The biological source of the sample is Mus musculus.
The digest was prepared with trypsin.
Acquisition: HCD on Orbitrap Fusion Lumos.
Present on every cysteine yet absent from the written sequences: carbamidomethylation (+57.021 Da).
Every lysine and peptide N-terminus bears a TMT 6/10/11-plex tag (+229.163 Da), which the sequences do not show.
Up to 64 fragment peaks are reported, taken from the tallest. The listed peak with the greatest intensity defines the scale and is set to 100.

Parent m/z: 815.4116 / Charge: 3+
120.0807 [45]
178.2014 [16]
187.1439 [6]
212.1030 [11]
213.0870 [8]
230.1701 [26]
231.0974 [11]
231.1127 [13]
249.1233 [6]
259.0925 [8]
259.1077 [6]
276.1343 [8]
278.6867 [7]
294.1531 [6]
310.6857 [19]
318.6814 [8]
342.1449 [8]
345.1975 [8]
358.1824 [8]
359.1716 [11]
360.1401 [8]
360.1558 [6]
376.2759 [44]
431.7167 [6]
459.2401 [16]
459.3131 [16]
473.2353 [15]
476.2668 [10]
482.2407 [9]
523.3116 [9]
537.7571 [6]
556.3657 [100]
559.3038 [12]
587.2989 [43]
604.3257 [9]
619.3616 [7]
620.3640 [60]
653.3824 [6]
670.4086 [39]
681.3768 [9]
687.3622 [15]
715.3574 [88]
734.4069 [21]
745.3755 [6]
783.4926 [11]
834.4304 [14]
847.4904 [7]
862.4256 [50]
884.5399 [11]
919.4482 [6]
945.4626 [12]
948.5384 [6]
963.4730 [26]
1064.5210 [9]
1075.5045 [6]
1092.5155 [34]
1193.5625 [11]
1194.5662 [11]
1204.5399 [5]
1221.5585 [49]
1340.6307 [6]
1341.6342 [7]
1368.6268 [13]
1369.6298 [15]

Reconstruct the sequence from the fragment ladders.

The precursor has m/z 815.4116 and charge 3+, which gives a neutral mass of 2443.213 Da.

y ladder, starting at 19.018 for water plus a proton, read from the C-terminus:
y1 376.2759: +357.2581 = K(+229.16)
y2 523.3116: +147.0357 = M(+15.99)
y3 620.3640: +97.0524 = P
y4 734.4069: +114.0429 = N
y5 847.4904: +113.0835 = L/I
y6 948.5384: +101.0480 = T
Remaining mass between the last y ion and MH+: 1495.68 = an unassigned stretch

b ladder, read from the N-terminal end, beginning with a proton (1.007):
b1 345.1975: +344.1902 = D with the terminal +229.16
b 459.2401: +114.0426 = maybe N, or G + G
b 587.2989: +128.0588 = Q
b 715.3574: +128.0585 = Q
b 862.4256: +147.0682 = F
b 963.4730: +101.0474 = T
b 1092.5155: +129.0425 = E
b 1221.5585: +129.0430 = E
b 1368.6268: +147.0683 = F

b 1368.6268 plus y 948.5384 differs from the neutral mass plus two protons by 128.06 = Q

Together the steps give D[114.0426]QQFTEEFQTLNPM[Oxidation]K, with each open stretch written as its mass. L = Leu or Ile.

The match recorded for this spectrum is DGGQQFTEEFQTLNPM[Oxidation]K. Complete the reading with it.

114.0426 Da is GG, whose residues add up to 114.043.
Calculated mass 2443.210 Da; observed 2443.213 Da.

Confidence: 0.99
Fragment assignments:
120.0807: immonium F
212.1030: NP internal
213.0870: TE-H2O internal
230.1701: cleaved tag
231.0974: TE internal
231.1127: FT-H2O internal
249.1233: FT internal
259.0925: EE internal
276.1343: QF internal
278.6867: y3-CH4SO^2+
310.6857: y3^2+
345.1975: b1
360.1401: TEE internal
376.2759: y1
459.2401: b3
459.3131: y2-CH4SO
523.3116: y2
556.3657: y3-CH4SO
559.3038: a4
587.2989: b4
620.3640: y3
670.4086: y4-CH4SO
687.3622: a5
715.3574: b5
734.4069: y4
783.4926: y5-CH4SO
834.4304: a6
847.4904: y5
862.4256: b6
884.5399: y6-CH4SO
945.4626: b7-H2O
948.5384: y6
963.4730: b7
1064.5210: a8
1092.5155: b8
1193.5625: a9
1194.5662: a9 isotope
1204.5399: b9-NH3
1221.5585: b9
1340.6307: a10
1341.6342: a10 isotope
1368.6268: b10
1369.6298: b10 isotope